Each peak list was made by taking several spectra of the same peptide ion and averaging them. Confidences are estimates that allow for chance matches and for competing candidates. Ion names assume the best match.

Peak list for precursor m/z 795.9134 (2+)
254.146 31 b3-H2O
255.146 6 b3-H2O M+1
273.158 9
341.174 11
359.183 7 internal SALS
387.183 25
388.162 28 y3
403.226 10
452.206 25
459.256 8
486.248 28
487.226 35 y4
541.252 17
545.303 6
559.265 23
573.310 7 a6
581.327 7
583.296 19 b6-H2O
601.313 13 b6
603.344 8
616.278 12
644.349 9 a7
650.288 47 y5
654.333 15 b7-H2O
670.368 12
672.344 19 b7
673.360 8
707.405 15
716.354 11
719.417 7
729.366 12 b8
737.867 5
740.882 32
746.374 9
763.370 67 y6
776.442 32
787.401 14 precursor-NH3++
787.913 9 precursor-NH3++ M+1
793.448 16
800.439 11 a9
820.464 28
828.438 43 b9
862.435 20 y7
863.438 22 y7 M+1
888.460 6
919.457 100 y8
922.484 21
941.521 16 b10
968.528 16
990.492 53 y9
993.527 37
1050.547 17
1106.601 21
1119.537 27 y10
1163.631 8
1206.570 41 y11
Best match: ISALSEAGVIYVMTH (confidence 0.99)
Elemental formula: C71H115N17O22S | Matched intensity: 58% | Stretches of unproven order: I1-L4, M13-H15

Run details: The biological source of the sample is Zea mays. Dissociation method: CID.